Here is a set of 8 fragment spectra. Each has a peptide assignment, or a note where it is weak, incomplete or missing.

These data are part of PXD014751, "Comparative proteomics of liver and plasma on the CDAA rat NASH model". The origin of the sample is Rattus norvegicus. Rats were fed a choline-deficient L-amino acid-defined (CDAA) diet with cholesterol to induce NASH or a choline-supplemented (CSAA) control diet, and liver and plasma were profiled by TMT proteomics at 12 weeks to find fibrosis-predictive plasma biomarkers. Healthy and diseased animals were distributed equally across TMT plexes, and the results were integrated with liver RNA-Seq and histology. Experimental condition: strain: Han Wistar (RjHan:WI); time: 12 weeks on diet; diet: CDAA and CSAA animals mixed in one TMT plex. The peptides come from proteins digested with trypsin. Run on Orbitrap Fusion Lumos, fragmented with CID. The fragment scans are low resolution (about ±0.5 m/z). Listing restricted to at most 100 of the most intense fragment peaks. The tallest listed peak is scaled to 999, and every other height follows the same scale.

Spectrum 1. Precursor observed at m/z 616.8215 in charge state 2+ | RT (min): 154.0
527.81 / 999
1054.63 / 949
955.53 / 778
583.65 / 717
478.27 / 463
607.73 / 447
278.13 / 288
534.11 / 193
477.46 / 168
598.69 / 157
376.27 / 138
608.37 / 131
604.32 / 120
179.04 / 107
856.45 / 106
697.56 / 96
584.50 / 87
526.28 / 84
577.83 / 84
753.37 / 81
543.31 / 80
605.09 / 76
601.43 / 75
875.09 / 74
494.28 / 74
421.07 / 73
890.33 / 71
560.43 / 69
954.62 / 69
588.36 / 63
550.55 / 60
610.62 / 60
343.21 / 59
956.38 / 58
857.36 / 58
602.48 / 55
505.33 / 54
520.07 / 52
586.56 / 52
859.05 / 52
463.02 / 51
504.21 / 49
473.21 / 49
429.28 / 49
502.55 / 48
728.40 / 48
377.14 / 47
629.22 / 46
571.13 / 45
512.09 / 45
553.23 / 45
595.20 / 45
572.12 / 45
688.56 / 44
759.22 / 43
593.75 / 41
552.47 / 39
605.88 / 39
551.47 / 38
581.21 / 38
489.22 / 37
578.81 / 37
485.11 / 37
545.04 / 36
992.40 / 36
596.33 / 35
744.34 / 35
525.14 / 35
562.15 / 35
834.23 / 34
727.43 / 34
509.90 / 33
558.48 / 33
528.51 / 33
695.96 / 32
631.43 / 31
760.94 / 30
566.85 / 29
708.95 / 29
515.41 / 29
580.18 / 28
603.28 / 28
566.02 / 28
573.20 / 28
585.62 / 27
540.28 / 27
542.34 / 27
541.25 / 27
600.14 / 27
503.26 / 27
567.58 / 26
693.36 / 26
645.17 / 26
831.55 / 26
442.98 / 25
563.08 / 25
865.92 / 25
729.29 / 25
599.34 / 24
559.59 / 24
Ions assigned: y1 at 179.04, y2 at 278.13, y3 at 377.14, y8 at 890.33, b1 at 343.21, b5 at 727.43, b6 at 856.45, b7 at 955.53, b8 at 1054.63, parent-H2O^2 at 607.73, b6+i at 857.36, b7+i at 956.38
Top hit: (tmt)-LPADTEVVC(cam)
Est. probability: 0.98
Intensity explained: 31%
Backbone bonds with an ion: 5 of 8
Peptide ends: one end was not made by the enzyme
Stretches of unproven order: P2-T5

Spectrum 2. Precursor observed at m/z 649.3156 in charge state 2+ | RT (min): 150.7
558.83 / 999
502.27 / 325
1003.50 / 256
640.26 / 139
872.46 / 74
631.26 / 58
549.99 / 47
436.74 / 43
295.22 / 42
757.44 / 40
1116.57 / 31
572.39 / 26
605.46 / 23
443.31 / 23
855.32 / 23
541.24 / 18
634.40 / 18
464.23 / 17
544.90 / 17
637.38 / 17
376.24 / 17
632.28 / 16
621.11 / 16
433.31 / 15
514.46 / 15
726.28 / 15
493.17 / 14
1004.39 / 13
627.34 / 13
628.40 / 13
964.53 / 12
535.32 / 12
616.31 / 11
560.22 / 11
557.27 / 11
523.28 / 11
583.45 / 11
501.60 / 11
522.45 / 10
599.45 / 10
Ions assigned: y2 at 295.22, b2 at 443.31, b3 at 572.39, b5 at 757.44, b6 at 872.46, b7 at 1003.50, b8 at 1116.57, parent-H2O^2 at 640.26, b7+i at 1004.39
Top hit: (tmt)-NVEGQDMLY
Est. probability: 0.99
Intensity explained: 26%
Backbone bonds with an ion: 6 of 8
From protein: AP-2 complex subunit beta (Ap2b1, P62944)
Peptide ends: one end was not made by the enzyme
Stretches of unproven order: N1-V2, G4-Q5

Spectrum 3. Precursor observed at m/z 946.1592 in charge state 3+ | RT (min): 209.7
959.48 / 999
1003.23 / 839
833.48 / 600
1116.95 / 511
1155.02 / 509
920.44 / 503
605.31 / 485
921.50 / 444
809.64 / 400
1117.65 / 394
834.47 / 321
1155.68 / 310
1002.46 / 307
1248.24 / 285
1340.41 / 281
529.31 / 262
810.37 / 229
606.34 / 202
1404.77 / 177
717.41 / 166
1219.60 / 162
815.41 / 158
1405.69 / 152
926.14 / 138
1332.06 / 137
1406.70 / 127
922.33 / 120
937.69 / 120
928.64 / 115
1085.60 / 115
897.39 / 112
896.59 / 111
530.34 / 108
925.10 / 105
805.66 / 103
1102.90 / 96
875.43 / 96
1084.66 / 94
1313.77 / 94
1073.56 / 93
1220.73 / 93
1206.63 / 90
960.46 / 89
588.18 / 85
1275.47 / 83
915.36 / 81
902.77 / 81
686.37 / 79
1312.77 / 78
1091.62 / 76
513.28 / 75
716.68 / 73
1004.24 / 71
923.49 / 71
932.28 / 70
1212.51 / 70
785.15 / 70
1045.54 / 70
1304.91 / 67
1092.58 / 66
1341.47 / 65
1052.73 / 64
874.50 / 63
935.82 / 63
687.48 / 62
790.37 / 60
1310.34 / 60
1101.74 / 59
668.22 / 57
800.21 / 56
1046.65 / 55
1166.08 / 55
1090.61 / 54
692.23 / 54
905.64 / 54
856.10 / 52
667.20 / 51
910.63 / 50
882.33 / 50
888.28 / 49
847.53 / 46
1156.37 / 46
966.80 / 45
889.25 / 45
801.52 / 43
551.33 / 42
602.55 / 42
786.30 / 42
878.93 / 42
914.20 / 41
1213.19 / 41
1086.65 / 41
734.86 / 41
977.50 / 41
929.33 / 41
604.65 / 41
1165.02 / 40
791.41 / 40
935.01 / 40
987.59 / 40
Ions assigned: y5 at 605.31, y7 at 833.48, y9 at 1045.54, y12 at 1404.77, y14^2 at 809.64, y20^2 at 1155.02, b3 at 529.31, b6 at 920.44, b7 at 977.50, b8 at 1090.61, b9 at 1219.60, b14^2 at 896.59, b16^2 at 1002.46, b18^2 at 1116.95, b21^2 at 1275.47, b22^2 at 1332.06, y7-H2O or b13^2 at 815.41, y17^2 or b7-H2O at 959.48, b3+i at 530.34, y5+i at 606.34, y7+i at 834.47, y9+i at 1046.65, b9+i at 1220.73, y12+i at 1405.69
Top hit: (tmt)-IADYLDGIEGRPVYPDVEPGYLR
Est. probability: 0.99
Intensity explained: 46%
Backbone bonds with an ion: 11 of 22
Peptide ends: one end was not made by the enzyme
Stretches of unproven order: I1-D3, Y4-D6, G10-R11, P12-Y14, P15-D16, V17-E18, P19-Y21

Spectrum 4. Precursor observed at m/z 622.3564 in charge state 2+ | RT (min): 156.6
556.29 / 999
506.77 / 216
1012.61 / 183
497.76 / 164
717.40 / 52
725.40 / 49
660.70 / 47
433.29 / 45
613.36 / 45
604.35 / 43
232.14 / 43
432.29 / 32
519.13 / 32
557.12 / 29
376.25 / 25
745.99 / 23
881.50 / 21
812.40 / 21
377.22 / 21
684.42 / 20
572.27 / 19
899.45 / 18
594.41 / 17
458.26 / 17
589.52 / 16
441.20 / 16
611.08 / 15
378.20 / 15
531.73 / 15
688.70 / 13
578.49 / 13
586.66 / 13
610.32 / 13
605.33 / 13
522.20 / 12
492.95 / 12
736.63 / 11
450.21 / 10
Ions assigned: y2 at 232.14, y4 at 432.29, y5 at 519.13, b5 at 725.40, b6 at 812.40, b7 at 899.45, b8 at 1012.61, b7-H2O at 881.50, parent-H2O^2 at 613.36
Top hit: (tmt)-VEPAVSSIVN
Est. probability: 0.90
Intensity explained: 19%
Backbone bonds with an ion: 4 of 9
Peptide ends: one end was not made by the enzyme
Stretches of unproven order: V1-V5, V9-N10

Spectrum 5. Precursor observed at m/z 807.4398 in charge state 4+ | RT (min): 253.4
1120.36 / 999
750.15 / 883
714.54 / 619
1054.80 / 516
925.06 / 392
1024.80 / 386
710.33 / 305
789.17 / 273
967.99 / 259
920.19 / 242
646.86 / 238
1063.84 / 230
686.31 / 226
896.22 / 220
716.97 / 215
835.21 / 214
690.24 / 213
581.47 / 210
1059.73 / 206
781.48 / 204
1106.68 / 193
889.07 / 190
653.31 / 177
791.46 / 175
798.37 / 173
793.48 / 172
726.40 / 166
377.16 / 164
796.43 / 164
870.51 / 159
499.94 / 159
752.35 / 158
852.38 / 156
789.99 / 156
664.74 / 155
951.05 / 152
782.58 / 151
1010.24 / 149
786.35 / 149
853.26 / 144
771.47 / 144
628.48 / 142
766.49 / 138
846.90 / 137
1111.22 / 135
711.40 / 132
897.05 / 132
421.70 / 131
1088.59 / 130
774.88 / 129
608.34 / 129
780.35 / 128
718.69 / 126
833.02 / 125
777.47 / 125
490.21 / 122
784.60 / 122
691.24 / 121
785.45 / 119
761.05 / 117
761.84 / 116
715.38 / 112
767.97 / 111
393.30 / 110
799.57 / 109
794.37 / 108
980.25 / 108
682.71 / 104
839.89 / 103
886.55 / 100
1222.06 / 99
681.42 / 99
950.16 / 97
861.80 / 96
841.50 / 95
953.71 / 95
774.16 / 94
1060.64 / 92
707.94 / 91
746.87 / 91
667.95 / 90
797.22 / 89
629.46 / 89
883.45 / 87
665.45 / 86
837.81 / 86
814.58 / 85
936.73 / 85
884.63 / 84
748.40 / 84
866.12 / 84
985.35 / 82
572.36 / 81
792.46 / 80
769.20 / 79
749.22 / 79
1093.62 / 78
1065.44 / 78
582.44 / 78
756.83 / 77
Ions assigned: y3 at 377.16, y4 at 490.21, y5 at 653.31, y6 at 710.33, y7 at 781.48, y8 at 852.38, y15^2 at 718.69, y16^2 at 767.97, y18^2 at 889.07, y20^2 at 967.99, y21^2 at 1024.80, b5 at 686.31, b15^2 at 846.90, b18^2 at 953.71, b19^2 at 1010.24, b20^2 at 1059.73, y6+i at 711.40
Top hit: (tmt)-GQSALVGSSYISALEVGGLVGSIAAGYLSDR
Est. probability: 0.90
Intensity explained: 19%
Backbone bonds with an ion: 15 of 30
From protein: Solute carrier family 37 member 4 (Slc37a4, A0A0G2JTY3)
Stretches of unproven order: G1-L5, V6-Y10, S12-A13, L14-E15, G21-I23, S29-R31

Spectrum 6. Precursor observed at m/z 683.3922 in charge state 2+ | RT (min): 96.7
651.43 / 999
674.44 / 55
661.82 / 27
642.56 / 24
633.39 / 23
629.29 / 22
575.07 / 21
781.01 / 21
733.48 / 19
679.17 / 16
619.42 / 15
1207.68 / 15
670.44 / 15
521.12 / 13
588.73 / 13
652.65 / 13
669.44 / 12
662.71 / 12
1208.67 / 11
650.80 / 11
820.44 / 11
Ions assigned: b4 at 633.39, parent-H2O^2 at 674.44
Top hit: (tmt)-STQSPLM(ox)K(tmt)
Est. probability: 0.60

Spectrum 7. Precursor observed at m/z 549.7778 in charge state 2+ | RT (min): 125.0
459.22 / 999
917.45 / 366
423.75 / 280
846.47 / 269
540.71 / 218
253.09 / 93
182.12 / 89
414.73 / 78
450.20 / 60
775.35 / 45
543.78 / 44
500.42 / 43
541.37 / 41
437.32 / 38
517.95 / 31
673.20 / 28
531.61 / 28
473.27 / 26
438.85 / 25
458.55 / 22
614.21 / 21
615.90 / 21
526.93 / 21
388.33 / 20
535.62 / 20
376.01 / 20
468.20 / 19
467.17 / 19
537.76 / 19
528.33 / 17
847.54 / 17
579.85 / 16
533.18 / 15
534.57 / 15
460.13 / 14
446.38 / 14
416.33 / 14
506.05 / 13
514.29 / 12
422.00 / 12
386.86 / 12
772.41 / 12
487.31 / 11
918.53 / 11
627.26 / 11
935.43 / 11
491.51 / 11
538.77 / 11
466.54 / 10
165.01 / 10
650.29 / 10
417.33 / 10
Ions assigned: y1 at 182.12, y2 at 253.09, b5 at 775.35, b6 at 846.47, b7 at 917.45, b3-H2O at 541.37, parent-H2O^2 at 540.71, b6+i at 847.54, b7+i at 918.53
Top hit: (tmt)-ELSDTAAY
Est. probability: 0.98
Intensity explained: 35%
Backbone bonds with an ion: 3 of 7
From protein: Sialate O-acetylesterase (Siae, P82450)
Peptide ends: one end was not made by the enzyme
Stretches of unproven order: E1-T5

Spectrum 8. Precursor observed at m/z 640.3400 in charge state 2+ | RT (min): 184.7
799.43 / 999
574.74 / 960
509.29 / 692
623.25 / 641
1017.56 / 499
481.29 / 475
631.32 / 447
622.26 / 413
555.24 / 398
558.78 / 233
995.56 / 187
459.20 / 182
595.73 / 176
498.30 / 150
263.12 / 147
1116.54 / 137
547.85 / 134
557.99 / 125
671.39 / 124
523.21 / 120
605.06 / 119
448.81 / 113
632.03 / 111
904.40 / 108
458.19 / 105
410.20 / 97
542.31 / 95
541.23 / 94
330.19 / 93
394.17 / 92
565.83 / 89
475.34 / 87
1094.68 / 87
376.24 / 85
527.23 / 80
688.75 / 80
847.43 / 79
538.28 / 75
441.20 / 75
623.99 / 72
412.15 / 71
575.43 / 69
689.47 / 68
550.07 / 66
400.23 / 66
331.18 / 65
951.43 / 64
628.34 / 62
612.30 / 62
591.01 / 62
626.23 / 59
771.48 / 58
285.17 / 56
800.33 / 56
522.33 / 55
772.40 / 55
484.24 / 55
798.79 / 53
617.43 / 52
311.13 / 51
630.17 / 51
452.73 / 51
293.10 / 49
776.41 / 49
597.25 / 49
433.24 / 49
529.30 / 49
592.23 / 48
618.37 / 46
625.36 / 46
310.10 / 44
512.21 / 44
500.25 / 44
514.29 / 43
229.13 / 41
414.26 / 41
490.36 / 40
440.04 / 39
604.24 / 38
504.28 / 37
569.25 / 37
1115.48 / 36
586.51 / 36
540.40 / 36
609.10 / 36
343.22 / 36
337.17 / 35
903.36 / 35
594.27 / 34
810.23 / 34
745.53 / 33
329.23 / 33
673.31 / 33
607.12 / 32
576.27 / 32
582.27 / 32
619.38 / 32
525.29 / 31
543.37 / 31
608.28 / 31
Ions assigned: y2 at 263.12, y3 at 376.24, y4 at 433.24, y5 at 504.28, y10 at 951.43, b1 at 329.23, b5 at 689.47, b6 at 776.41, b7 at 847.43, b8 at 904.40, b9 at 1017.56, b5-H2O at 671.39, a4 at 604.24, parent-H2O^2 at 631.32
Top hit: (tmt)-VSDTGSAGLML
Est. probability: 0.90
Intensity explained: 15%
Backbone bonds with an ion: 6 of 10
From protein: Protein disulfide-isomerase A3 (Pdia3, P11598)
Peptide ends: one end was not made by the enzyme
Stretches of unproven order: S2-G5, M10-L11